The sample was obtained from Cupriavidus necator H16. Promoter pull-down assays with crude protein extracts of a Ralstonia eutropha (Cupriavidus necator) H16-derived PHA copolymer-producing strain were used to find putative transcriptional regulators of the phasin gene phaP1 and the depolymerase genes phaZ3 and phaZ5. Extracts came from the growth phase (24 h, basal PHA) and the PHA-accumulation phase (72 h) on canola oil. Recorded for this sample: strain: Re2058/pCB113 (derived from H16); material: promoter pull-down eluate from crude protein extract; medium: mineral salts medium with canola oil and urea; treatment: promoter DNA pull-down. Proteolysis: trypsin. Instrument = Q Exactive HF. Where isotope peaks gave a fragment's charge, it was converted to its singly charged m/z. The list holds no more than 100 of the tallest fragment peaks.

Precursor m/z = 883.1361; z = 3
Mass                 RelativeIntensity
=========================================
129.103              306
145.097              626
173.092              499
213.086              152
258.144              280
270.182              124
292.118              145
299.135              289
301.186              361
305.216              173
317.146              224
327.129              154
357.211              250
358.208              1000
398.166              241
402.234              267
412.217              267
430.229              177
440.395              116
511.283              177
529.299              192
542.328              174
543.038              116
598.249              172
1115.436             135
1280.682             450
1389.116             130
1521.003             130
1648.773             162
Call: TASGIVIPDNAAEKPDQGEVLAIGPGK - highly likely
Theoretical neutral mass: 2646.3865 Da
Precursor mass error: +0.0 ppm
Intensity explained: 85%
Order taken from the database: T1-A2, S3-G4, I7-K14, P15-L21, A22-I23, P25-K27
Peak identities:
- 129.103: y1-H2O
- 145.097: a2
- 173.092: b2
- 213.086: PD internal
- 258.144: EK internal
- 270.182: GIV internal
- 299.135: b4-H2O
- 301.186: y3
- 317.146: b4
- 327.129: PDN internal
- 357.211: SGIV internal
- 358.208: y4
- 398.166: PDNA internal
- 402.234: a5
- 412.217: b5-H2O
- 430.229: b5
- 511.283: b6-H2O
- 529.299: b6
- 542.328: y6
- 598.249: PDNAAE internal
- 1280.682: y13